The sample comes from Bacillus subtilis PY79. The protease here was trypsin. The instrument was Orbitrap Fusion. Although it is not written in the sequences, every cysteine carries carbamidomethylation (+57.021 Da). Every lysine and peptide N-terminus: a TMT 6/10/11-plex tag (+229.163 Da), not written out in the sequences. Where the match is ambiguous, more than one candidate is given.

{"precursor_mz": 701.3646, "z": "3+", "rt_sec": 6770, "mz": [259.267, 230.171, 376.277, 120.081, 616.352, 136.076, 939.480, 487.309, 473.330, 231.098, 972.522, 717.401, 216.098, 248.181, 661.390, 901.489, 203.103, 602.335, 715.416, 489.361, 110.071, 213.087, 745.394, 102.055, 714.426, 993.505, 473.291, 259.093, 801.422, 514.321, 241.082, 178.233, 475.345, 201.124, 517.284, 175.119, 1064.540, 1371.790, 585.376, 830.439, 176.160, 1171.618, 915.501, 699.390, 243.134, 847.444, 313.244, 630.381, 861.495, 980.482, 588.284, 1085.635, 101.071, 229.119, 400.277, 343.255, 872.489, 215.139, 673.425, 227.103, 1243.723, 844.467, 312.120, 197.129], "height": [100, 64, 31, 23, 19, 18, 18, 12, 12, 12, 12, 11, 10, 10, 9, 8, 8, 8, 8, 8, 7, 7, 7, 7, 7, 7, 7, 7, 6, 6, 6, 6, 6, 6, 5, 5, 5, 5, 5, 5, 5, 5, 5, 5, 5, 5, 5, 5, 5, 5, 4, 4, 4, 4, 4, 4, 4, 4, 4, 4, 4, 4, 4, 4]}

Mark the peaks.
mz,ion
102.055,imm E
120.081,imm F
136.076,imm Y
175.119,y1
230.171,whole tag
400.277,b2
514.321,b3
661.390,b4
715.416,y6
830.439,y7
939.480,b6
993.505,y8
1064.540,y9

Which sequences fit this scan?
AVNFYDVAYDLENALR
Confidence: almost certain

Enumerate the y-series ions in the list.
y1, y6, y7, y8 and y9.

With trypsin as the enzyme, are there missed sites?
Count: 0.

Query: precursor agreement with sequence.
The m/z should be 701.3634 in theory, so the error is +1.7 ppm.